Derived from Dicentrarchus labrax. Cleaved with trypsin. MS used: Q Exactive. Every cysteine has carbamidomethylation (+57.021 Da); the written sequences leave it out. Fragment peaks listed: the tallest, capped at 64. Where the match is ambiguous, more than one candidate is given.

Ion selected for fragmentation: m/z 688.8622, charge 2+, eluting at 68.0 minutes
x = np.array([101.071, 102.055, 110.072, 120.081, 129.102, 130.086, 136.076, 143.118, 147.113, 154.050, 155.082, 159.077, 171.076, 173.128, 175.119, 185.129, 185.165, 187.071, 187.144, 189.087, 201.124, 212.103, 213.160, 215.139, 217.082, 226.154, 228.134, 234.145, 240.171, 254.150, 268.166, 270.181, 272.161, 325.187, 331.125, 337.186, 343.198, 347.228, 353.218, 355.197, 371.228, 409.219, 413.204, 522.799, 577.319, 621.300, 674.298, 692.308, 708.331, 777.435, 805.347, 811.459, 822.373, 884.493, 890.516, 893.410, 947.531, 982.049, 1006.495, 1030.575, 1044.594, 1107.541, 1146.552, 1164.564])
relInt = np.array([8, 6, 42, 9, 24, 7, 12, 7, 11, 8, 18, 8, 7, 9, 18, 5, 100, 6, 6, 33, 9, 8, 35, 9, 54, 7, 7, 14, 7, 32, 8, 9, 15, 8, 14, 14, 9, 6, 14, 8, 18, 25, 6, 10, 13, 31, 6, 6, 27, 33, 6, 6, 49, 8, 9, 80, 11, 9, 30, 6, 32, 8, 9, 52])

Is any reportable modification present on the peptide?
No reportable modification.

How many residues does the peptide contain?
A total of 13 residues.

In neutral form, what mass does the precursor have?
That works out to 1375.710 Da: (m/z − 1.00728) × 2.

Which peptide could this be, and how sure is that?
VIGTLANSPDFSR (99%)

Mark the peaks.
| m/z | ion |
|---|---|
| 120.08 | imm. F |
| 159.08 | int GT |
| 175.12 | y1 |
| 185.13 | int LA |
| 185.17 | a2 |
| 187.14 | int TL-CO |
| 213.16 | b2 |
| 215.14 | int TL |
| 254.15 | int IGT-H2O |
| 270.18 | b3 |
| 272.16 | int IGT |
| 343.20 | int GTLA |
| 353.22 | b4-H2O |
| 371.23 | b4 |
| 409.22 | y3 |
| 621.30 | y5 |
| 708.33 | y6 |
| 805.35 | y7-NH3 |
| 822.37 | y7 |
| 893.41 | y8 |
| 1006.50 | y9 |
| 1107.54 | y10 |
| 1146.55 | y11-H2O |
| 1164.56 | y11 |